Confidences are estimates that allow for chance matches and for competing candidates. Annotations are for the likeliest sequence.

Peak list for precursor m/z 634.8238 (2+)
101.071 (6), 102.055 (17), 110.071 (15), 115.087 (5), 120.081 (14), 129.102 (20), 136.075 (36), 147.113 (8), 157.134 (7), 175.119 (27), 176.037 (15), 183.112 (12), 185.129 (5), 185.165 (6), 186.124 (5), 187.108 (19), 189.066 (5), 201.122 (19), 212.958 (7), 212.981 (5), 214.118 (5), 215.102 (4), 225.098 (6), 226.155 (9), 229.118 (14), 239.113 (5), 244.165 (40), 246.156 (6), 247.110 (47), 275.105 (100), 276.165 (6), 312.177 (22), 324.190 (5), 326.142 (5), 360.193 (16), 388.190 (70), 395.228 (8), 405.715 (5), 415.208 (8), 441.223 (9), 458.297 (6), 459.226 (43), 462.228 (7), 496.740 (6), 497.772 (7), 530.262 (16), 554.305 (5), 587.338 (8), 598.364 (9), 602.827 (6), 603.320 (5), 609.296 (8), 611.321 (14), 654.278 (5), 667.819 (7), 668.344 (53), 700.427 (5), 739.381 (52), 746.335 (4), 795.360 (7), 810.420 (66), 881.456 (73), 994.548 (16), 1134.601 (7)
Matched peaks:
102.055: imm(E)
110.071: imm(H)
157.134: LA-28 internal
175.119: y1
176.037: b1
185.129: LA internal
214.118: AAA internal
247.110: a2
275.105: b2
312.177: y2
324.190: b3-64
360.193: a3
388.190: b3
395.228: b4-64
405.715: y8^2
441.223: y3
459.226: b4
497.772: y10^2
530.262: b5
554.305: y4
602.827: p-64^2
611.321: y5
668.344: y6
739.381: y7
810.420: y8
881.456: y9
994.548: y10
First choice: (+27.99)-M(+15.99)VLAAAGGLEHR
P(correct): 90%
Molecular formula: C53H89N17O17S
Source protein: Cytochrome b-c1 complex subunit 1, mitochondrial (UQCRC1, P31800)
Species: Bos taurus
Stretches of unproven order: none

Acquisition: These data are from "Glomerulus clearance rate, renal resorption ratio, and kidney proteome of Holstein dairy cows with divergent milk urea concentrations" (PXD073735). Species sampled: Bos taurus. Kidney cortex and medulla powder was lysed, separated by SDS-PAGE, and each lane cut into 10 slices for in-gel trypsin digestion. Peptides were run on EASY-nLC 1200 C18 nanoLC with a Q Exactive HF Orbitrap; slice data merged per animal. Experimental condition: strain: German Holstein; material: kidney cortex and medulla; medium: total mixed ration, 15% crude protein. Protein digestion was performed with trypsin. Analysis was carried out on Q Exactive HF.